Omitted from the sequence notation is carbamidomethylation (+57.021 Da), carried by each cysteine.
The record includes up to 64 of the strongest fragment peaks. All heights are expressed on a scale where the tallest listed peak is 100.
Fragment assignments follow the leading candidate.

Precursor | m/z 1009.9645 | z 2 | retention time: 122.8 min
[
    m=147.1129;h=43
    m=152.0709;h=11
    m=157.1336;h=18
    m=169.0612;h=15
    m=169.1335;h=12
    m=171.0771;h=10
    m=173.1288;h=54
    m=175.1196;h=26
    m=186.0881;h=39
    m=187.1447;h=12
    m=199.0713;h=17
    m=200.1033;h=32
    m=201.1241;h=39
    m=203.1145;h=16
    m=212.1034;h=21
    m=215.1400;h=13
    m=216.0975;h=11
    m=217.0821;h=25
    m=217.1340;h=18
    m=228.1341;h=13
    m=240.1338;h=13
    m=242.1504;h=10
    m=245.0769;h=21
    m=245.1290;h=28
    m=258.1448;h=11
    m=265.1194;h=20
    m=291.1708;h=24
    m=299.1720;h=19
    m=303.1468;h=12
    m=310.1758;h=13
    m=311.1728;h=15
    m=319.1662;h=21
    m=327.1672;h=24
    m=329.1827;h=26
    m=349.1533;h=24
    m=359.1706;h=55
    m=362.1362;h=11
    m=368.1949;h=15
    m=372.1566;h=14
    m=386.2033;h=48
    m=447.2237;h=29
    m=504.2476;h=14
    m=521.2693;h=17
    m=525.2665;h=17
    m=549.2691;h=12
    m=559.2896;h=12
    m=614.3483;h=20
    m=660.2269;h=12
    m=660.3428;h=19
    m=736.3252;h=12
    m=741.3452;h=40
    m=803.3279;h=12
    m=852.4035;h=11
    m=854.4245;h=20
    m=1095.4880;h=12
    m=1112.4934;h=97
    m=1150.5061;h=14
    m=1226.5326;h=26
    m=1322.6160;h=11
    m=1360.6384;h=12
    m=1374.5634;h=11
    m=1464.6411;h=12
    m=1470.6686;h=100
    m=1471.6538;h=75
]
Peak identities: none
Possible identities: not identified
Neutral mass: 2017.914 Da

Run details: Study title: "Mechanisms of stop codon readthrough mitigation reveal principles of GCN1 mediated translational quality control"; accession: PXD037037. Organisms in this study: Caenorhabditis elegans and Homo sapiens. Digested with trypsin. Note that the data were acquired on Q Exactive HF with HCD fragmentation.